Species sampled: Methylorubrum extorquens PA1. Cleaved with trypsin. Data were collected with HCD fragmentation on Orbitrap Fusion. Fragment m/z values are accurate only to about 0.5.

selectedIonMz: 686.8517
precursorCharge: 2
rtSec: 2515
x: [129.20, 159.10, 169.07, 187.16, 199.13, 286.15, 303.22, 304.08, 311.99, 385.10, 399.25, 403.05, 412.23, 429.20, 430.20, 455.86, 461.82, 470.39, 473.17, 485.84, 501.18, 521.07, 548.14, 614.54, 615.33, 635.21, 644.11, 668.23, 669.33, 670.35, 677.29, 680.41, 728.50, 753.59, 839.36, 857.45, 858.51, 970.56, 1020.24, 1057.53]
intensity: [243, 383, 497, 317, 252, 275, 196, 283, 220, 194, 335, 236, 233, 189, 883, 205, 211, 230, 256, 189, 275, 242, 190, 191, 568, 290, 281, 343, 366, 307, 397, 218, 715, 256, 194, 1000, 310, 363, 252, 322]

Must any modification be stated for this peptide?
Negative.

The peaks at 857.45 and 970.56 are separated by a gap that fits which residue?
The residue matching the gap of 113.11 is leucine or isoleucine (L/I), residue mass 113.08.

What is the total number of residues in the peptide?
Number of residues: 13.

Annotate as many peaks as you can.
mz,ion
430.20,y4
501.18,y5
615.33,y6
728.50,y7
857.45,y8
429.20,y8^2
970.56,y9
485.84,y9^2
1057.53,y10
187.16,b2
403.05,b4
129.20,y1-18
412.23,y4-18
839.36,y8-18
169.07,b2-18
385.10,b4-18
159.10,a2
858.51,y8 isotope

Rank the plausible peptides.
* VSESIEINAPADK | 99%

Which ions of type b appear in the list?
b2 and b4.